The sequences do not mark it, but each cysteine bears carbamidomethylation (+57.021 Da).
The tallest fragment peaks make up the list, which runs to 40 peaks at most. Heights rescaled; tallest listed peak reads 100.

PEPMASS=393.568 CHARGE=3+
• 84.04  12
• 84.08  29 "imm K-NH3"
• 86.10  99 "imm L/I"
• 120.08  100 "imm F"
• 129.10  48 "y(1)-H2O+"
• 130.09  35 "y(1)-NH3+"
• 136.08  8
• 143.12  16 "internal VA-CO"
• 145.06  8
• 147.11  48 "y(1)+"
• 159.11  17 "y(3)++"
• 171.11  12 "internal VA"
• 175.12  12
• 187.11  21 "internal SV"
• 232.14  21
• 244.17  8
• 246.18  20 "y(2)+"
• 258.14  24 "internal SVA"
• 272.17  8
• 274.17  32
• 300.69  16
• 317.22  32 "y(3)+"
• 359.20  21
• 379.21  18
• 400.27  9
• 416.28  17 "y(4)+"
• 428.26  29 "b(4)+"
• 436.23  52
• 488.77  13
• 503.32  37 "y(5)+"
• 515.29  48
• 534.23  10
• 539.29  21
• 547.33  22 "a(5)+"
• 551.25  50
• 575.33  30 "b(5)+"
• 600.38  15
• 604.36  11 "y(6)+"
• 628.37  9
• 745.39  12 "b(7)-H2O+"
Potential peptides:
1) IRGTFTSVAVK (0.99)
Chemical formula: C53H91N15O15; Intensity explained: 63%; Bond coverage: 7 of 10; Observed mass: 1177.682 Da; Order not shown by the fragments: I1-T4

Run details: Protein digestion was performed with trypsin. Setup: Q Exactive Plus, HCD.